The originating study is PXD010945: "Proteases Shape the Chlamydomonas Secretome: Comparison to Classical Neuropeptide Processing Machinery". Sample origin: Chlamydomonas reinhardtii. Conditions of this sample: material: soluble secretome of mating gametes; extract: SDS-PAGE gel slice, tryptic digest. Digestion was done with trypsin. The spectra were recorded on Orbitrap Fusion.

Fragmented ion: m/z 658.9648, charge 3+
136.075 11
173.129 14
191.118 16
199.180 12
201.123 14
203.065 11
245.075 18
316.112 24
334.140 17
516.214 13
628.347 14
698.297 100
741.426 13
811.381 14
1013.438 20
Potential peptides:
#1 AFDEAISDLDSLGEDSYK 60%
#2 anything else 40%
Assignments: 136.08 = Y immonium | 173.13 = int(IS-CO) | 191.12 = a2 | 201.12 = int(IS) | 203.07 = int(SD) | 245.08 = int(DE) | 316.11 = int(DEA) | 334.14 = b3 | 516.21 = b5-H2O | 698.30 = y6 | 811.38 = y7 | 1013.44 = y9